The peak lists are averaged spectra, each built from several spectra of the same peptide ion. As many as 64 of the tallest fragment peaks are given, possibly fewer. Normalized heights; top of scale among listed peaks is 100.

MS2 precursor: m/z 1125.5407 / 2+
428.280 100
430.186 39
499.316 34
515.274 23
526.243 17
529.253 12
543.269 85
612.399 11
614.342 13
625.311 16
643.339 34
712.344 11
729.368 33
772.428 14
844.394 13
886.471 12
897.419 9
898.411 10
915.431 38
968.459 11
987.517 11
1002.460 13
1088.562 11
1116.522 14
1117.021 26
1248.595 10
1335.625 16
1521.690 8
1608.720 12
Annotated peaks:
- y4, 428.280
- b4, 430.186
- y5, 499.316
- a5, 515.274
- b5-NH3, 526.243
- b5, 543.269
- y6, 612.399
- b6-NH3, 625.311
- b7-NH3, 712.344
- b7, 729.368
- y7, 772.428
- b8, 844.394
- y8, 886.471
- b9-H2O, 897.419
- b9-NH3, 898.411
- b9, 915.431
- y9, 987.517
- b10, 1002.460
- y10, 1088.562
- parent-H2O^2+, 1116.522
- parent-NH3^2+, 1117.021
- y11, 1248.595
- y12, 1335.625
- y14, 1521.690
- y15, 1608.720
ID: SDINIVSN(+0.98)ASC(+57.02)TTNC(+57.02)LAPLAK
ID confidence: high
Modified residues: deamidation on N8, carbamidomethylation on C11 and carbamidomethylation on C15; Theoretical neutral mass: 2249.0668 Da; Protein match: Glyceraldehyde-3-phosphate dehydrogenase 3, cytosolic (GAPC3, Q43247); Protein positions: 144-164; Organism: Zea mays

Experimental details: The biological material was derived from Zea mays. Frag. method: CID.